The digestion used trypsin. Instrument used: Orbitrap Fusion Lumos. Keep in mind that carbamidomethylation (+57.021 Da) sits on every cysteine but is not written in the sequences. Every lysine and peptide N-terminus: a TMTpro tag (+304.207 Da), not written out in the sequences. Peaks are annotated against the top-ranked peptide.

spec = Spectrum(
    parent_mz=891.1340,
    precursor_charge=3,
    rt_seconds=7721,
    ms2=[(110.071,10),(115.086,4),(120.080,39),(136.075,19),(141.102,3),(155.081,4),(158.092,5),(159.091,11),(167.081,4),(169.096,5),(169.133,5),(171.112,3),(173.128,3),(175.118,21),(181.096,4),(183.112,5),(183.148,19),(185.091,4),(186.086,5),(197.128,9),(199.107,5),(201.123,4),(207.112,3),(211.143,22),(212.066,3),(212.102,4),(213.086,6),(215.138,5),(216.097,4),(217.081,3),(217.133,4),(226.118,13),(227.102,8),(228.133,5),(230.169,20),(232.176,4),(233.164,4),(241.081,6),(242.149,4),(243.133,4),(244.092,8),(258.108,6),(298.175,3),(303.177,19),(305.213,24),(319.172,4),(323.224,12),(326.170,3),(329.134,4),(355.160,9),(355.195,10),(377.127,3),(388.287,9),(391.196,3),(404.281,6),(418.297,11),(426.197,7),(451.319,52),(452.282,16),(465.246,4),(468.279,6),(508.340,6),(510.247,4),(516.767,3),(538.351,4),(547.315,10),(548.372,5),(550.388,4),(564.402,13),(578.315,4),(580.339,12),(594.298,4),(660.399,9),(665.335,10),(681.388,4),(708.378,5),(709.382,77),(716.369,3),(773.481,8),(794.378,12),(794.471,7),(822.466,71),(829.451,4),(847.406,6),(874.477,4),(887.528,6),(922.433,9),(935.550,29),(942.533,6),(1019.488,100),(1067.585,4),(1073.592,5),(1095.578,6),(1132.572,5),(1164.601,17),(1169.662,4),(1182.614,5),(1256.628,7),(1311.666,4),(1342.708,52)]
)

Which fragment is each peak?
mz,ion
175.118,y1
319.172,y3
594.298,y5
665.335,y6
794.378,y7
922.433,y8
1019.488,y9
510.247,y9 2+
1132.572,y10
1342.708,y12
452.282,b1
580.339,b2
709.382,b3
822.466,b4
935.550,b5
1095.578,b6
1182.614,b7
158.092,y1-NH3
1164.601,b7-H2O
1311.666,b8-H2O
681.388,a3
794.471,a4
1067.585,a6
183.148,internal PL-CO
211.143,internal PL
215.138,internal EI-CO
216.097,internal QS
226.118,internal PQ
243.133,internal EI
258.108,internal QE
355.160,internal PQE
426.197,internal PQEA
120.080,immonium F
305.213,cleaved tag

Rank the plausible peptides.
FQEILCSFPLIPQEAFQSGR (99%)